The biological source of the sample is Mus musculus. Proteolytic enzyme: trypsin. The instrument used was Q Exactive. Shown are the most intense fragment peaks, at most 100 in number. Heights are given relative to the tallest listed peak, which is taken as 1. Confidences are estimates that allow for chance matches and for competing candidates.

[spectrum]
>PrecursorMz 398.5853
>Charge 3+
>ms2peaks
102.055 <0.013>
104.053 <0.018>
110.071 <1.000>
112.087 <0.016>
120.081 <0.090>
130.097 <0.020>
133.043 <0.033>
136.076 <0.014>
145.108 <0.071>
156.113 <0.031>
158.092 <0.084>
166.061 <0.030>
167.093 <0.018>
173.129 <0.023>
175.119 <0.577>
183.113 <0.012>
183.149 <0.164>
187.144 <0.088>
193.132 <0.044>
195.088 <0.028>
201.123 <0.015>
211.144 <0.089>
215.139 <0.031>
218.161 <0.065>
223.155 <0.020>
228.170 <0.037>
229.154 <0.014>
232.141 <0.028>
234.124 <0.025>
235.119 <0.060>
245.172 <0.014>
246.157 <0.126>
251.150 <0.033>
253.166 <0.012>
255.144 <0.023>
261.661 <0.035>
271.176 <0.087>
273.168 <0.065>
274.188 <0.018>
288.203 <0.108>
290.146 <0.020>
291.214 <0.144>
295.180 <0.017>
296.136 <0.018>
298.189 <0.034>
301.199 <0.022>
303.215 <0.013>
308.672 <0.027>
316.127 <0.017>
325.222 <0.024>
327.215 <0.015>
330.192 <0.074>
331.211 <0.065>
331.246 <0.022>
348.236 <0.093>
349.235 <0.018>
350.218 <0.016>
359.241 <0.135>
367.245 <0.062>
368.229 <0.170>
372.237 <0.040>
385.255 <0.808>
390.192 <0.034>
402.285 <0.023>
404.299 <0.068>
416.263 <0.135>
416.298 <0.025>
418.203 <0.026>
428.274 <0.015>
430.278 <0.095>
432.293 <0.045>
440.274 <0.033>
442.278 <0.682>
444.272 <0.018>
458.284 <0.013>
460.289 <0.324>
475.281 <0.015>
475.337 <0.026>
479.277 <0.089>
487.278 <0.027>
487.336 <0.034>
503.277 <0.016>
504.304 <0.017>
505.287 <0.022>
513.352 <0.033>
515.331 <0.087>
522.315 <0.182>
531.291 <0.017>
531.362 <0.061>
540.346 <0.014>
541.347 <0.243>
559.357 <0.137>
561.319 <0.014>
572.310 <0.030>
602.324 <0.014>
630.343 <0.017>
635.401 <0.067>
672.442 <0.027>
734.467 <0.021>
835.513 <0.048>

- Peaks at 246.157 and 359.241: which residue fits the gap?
  They sit 113.084 apart, and that matches leucine or isoleucine (L/I) (residue mass 113.084).

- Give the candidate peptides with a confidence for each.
  (itraq4)-TLTVLHPLR - 0.99

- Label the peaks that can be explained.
  175.119 -> y1+; 288.203 -> y2+; 385.255 -> y3+; 193.132 -> y3++; 522.315 -> y4+; 261.661 -> y4++; 635.401 -> y5+; 734.467 -> y6+; 835.513 -> y7+; 246.157 -> b1+; 359.241 -> b2+; 460.289 -> b3+; 559.357 -> b4+; 672.442 -> b5+; 158.092 -> y1-NH3+; 271.176 -> y2-NH3+; 367.245 -> y3-H2O+; 368.229 -> y3-NH3+; 504.304 -> y4-H2O+; 505.287 -> y4-NH3+; 442.278 -> b3-H2O+; 541.347 -> b4-H2O+; 218.161 -> a1+; 331.246 -> a2+; 432.293 -> a3+; 531.362 -> a4+; 173.129 -> int TV-CO; 183.113 -> int TV-H2O; 183.149 -> int PL-CO; 187.144 -> int LT-CO; 201.123 -> int TV; 211.144 -> int PL; 215.139 -> int LT; 223.155 -> int LH-CO; 235.119 -> int HP; 251.150 -> int LH; 350.218 -> int VLH; 110.071 -> Imm-H; 112.087 -> Imm-R-NH3; 145.108 -> whole tag

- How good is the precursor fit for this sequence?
  Against the calculated m/z of 398.5877, the error is -6.1 ppm.